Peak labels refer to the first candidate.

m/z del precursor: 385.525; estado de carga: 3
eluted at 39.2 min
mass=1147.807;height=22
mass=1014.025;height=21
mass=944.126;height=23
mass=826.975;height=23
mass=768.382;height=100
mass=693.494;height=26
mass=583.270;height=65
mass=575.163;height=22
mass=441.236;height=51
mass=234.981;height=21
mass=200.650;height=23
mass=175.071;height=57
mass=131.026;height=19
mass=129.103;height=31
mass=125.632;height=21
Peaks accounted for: 583.270 [y_4]; 768.382 [y_6]; 441.236 [y_7 2+]; 175.071 [a_2]
Proposed peptide: DSALGKC(+57.02)RTF
Confidence: 0.90
Monoisotopic mass: 1153.5550 Da; Share of listed intensity explained: 52%; Cleavages seen: 3 of 9; Protein's organism: Trichoplusia ni; Precursor neutral mass: 1153.553 Da

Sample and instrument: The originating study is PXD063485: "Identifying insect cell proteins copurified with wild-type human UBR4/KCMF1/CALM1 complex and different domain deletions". This sample is of Trichoplusia ni origin. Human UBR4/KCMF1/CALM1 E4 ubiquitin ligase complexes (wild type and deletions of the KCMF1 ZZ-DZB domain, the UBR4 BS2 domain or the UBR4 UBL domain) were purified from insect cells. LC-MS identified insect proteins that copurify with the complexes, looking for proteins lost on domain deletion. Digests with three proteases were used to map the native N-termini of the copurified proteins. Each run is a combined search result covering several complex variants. Recorded for this sample: strain: High Five cells; material: purified recombinant human UBR4/KCMF1/CALM1 complex with copurified insect proteins; extract: HisTrap affinity and size-exclusion purification. The sample was digested using Asp-N. Fragmentation was carried out by HCD, with Orbitrap Exploris 480 as the instrument.